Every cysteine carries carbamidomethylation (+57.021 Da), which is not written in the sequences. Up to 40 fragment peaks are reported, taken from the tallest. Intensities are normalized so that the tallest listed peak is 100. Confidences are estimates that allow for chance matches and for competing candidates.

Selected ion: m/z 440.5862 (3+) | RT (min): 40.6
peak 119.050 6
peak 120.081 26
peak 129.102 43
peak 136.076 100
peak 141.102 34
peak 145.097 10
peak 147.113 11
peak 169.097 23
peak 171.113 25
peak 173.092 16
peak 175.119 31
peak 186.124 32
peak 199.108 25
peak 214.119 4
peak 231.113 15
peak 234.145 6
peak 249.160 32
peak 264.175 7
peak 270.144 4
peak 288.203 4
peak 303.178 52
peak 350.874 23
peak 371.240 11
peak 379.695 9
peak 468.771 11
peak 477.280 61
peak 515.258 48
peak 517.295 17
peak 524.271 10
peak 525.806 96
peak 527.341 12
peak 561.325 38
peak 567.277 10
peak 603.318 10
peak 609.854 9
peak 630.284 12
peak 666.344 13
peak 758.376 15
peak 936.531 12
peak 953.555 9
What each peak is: 525.806: y9^2+, 477.280: y8^2+, 561.325: y10^2+, 141.102: internal PA-CO, 186.124: y3^2+, 175.119: y1, 171.113: a2, 199.108: b2, 169.097: internal PA, 350.874: y9^3+, 517.295: y9-NH3^2+, 527.341: y4, 936.531: y8-NH3, 371.240: y3, 468.771: y8-NH3^2+, 524.271: internal PPTID, 953.555: y8, 609.854: y11^2+, 264.175: y4^2+, 270.144: b3
Proposed peptide: TPAPPTIDRPVR
Chance of being right: 99%
Mods: none
Matched intensity: 53%
Backbone bonds with an ion: 7 of 11
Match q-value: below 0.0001
Protein: DEK-C domain-containing protein (A0A3Q7HFW0)
Position in protein: 229-240
Species: Solanum lycopersicum
Measured neutral mass: 1318.737 Da

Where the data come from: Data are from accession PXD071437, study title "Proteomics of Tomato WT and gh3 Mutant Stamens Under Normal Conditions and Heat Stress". Sample organism: Solanum lycopersicum. Sample details: strain: Micro-Tom; material: stamens from 10 mm floral buds. Proteolysis was carried out with trypsin. The mass spectrometer was Q Exactive.